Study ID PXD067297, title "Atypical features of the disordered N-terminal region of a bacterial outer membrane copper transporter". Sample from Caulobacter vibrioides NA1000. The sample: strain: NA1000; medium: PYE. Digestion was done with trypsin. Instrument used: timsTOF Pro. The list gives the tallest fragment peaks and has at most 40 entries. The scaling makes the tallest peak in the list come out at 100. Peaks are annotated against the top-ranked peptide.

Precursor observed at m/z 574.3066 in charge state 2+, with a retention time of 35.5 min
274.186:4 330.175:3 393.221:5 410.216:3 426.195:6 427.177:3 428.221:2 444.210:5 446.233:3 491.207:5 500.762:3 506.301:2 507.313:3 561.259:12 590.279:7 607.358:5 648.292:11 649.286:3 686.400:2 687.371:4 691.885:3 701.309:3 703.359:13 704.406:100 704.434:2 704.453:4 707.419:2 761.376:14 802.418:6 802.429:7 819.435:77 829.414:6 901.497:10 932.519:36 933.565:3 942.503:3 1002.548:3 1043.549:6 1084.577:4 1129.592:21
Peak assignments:
393.221 → y3
410.216 → y7 2+
426.195 → b4-H2O
427.177 → b4-NH3
444.210 → b4
506.301 → y4
607.358 → y5
686.400 → y6-H2O
687.371 → y6-NH3
704.406 → y6
802.418 → y7-NH3
819.435 → y7
932.519 → y8
Call: NTIDPTLAFR
Confidence: 0.99
Molecular formula: C51H82N14O16
Precursor mass error: -4.1 ppm
Intensity explained: 61%
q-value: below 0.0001
Protein: Succinate dehydrogenase iron-sulfur subunit (CCNA_03641, A0A0H3CC40)
Residues: 68-77
Protein's organism: Caulobacter vibrioides
Neutral mass: 1146.599 Da